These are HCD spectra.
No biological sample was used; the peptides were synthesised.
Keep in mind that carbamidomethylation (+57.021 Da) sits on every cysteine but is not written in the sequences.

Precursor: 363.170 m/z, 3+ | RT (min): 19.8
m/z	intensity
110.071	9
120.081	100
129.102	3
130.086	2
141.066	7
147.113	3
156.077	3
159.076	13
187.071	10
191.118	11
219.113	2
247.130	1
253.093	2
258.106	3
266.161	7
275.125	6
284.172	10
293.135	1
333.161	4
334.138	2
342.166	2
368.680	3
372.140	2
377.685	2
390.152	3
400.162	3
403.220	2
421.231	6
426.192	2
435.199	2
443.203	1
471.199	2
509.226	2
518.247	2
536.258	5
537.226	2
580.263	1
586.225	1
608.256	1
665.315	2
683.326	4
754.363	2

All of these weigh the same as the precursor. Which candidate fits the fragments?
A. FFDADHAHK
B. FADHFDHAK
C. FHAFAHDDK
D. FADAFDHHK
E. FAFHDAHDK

D

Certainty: high, 99%
What each peak is:
immonium F	120.081
int(AD-28)	159.076
a2	191.118
int(AD)	187.071
y2	284.172
immonium H	110.071
y2-18	266.161
int(HH)	275.125
y3	421.231
y4	536.258
y5	683.326
y5-18(2+)	333.161
y6-18(2+)	368.680
y1-18	129.102
int(DHH)	390.152
int(FDH)	400.162
y1	147.113
b2	219.113
y1-17	130.086
y4-18	518.247
y6(2+)	377.685
b3	334.138
y6	754.363
y5-18	665.315
y7-18(2+)	426.192
y5(2+)	342.166
int(DH)	253.093
y3-18	403.220
y7(2+)	435.199
b8(2+)	471.199
int(HH-28)	247.130